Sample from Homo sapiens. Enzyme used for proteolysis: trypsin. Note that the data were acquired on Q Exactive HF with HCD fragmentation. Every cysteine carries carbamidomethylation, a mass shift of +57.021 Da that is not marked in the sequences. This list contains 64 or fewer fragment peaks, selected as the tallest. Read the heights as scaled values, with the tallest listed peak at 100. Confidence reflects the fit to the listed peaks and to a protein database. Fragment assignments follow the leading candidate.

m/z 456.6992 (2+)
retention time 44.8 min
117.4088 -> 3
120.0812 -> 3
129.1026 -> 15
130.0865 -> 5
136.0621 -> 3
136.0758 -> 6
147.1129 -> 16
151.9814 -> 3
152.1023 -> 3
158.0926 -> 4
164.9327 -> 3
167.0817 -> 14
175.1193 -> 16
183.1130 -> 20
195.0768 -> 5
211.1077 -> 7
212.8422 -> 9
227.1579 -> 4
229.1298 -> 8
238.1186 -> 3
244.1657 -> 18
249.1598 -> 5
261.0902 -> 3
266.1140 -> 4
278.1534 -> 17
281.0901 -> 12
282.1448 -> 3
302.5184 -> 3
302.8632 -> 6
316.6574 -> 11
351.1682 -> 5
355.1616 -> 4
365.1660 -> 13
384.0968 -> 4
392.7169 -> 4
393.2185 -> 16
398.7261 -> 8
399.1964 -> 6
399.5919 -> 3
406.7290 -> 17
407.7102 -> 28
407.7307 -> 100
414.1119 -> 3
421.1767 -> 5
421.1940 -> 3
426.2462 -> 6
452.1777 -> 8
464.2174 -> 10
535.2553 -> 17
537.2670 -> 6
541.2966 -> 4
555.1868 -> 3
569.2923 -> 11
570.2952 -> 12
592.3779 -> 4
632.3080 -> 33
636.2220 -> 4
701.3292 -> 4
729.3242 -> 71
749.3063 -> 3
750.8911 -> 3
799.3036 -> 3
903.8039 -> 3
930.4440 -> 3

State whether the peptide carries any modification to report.
Yes, the peptide carries phosphorylation on S2.

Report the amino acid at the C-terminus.
It is lysine (K).

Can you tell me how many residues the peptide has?
8 residues in total.

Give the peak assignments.
147.1129 y1; 278.1534 y2; 464.2174 y4; 535.2553 y5; 632.3080 y6; 316.6574 y6^2; 799.3036 y7; 281.0901 b2; 129.1026 y1-H2O; 130.0865 y1-NH3; 701.3292 y7-H3PO4; 351.1682 y7-H3PO4^2; 183.1130 b2-H3PO4; 537.2670 b6-H3PO4; 407.7102 parent-H3PO4^2; 355.1616 int. PAGE

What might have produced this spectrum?
LS[Phospho]PAGEMK (confidence 99%)

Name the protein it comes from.
Bcl-2-like protein 13 (BCL2L13, Q9BXK5), residues 443 to 450.

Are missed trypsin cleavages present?
No.

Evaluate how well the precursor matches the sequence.
m/z (calc) = 456.6985; error = +1.6 ppm.